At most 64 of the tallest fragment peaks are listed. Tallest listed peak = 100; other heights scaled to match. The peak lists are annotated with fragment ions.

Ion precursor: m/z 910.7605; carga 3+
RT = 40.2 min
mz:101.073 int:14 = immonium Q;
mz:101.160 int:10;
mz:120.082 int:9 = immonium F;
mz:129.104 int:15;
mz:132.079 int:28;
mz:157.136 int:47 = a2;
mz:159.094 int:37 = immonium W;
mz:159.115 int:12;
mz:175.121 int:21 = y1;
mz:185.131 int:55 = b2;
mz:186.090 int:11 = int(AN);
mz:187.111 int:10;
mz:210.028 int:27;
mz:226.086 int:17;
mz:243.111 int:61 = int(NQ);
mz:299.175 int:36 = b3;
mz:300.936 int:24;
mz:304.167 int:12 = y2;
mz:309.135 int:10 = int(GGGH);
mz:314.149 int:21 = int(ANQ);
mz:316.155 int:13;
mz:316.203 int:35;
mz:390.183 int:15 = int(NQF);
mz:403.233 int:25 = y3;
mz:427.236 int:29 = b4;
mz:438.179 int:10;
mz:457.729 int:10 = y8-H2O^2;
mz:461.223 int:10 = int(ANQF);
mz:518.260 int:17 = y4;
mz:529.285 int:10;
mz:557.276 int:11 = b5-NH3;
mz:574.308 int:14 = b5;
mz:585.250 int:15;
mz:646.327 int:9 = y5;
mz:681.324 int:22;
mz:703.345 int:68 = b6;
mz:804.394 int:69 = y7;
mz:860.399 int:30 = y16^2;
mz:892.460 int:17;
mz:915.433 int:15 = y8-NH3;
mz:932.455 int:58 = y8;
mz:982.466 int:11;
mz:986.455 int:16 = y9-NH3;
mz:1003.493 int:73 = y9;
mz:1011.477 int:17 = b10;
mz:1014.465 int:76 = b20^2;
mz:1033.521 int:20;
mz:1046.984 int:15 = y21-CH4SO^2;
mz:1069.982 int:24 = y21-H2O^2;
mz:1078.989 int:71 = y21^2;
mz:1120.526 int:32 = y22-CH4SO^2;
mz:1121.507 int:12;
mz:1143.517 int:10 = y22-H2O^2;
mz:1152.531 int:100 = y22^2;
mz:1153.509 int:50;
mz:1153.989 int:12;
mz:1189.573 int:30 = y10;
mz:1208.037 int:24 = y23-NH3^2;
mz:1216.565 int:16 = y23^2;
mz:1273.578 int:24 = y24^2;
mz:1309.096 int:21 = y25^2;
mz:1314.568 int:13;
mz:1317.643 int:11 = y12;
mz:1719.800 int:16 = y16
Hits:
1) IANQFEGGGHPM[+15.9949]ASGAWAQTGQDVER (confidence 99%)
PTMs: oxidation on M12 | Molecular formula: C115H172N36O40S | Precursor error: +12.6 ppm | Bonds covered: 18 of 25 | Measured neutral mass: 2729.260 Da

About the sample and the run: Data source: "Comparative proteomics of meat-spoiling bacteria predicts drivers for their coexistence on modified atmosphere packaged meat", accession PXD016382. Conditions of this sample: material: bacterial cells; medium: meat simulation medium; time: exponential growth phase. The proteins had been digested by trypsin. How were the spectra acquired? On Q Exactive HF-X, using HCD.